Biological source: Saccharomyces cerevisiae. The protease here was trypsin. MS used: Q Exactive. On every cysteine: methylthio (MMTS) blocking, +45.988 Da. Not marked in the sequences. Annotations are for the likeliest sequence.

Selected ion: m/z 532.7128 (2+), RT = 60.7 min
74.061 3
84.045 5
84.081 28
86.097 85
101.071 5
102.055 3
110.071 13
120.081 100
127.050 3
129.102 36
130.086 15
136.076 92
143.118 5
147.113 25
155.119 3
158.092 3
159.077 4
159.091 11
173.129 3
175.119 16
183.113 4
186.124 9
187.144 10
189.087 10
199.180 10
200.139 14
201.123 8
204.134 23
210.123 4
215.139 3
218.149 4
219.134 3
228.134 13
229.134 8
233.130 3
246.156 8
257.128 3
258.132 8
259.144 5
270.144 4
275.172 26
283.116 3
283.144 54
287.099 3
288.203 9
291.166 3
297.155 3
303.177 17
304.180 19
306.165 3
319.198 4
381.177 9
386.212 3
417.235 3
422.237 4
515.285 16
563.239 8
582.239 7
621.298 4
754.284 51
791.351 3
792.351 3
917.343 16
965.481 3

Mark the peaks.
74.06 is imm T, 84.08 is imm K-NH3, 120.08 is imm F, 129.10 is y_1-H2O, 130.09 is y_1-NH3, 136.08 is imm Y, 147.11 is y_1, 200.14 is y_2-H2O, 201.12 is y_2-NH3, 218.15 is y_2, 283.14 is a_2, 287.10 is int GDN, 319.20 is y_3, 582.24 is y_5, 754.28 is y_7, 917.34 is y_8

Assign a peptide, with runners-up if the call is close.
1) FYGDNCTAK (confidence 99%)

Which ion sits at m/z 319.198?
m/z 319.198 = y_3; the last 3 residues (TAK), charge 1+.